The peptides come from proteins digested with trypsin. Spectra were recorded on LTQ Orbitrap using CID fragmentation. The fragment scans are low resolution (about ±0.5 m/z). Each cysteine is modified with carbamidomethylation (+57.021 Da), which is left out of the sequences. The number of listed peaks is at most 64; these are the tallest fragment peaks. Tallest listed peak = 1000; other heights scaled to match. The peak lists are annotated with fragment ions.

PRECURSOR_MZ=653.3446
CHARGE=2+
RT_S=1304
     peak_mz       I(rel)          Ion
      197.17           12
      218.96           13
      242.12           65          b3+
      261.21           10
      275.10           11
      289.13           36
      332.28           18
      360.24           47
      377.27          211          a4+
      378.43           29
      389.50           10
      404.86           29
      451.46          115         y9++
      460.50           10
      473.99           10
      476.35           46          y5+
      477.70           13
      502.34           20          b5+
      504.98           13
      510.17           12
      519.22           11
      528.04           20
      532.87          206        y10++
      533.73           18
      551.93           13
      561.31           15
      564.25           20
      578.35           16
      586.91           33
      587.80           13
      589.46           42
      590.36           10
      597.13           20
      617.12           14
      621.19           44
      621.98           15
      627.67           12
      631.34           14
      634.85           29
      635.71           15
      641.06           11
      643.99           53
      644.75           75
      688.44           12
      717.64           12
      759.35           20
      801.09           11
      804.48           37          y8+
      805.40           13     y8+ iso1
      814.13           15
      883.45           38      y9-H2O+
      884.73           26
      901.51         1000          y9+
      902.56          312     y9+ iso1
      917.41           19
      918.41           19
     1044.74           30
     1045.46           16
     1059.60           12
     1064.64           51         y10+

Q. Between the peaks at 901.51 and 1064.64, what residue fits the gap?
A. Subtraction gives 163.13, which matches the residue mass of tyrosine (Y) (163.06).

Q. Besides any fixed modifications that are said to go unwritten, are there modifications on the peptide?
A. No.

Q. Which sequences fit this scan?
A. LGAYPSQLSGGQK
Estimated confidence: firm

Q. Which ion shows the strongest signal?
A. m/z 901.51: y9+, the last 9 residues (PSQLSGGQK), charge 1+.

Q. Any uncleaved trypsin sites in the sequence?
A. It has none.

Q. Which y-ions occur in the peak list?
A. y5, y8, y9 and y10.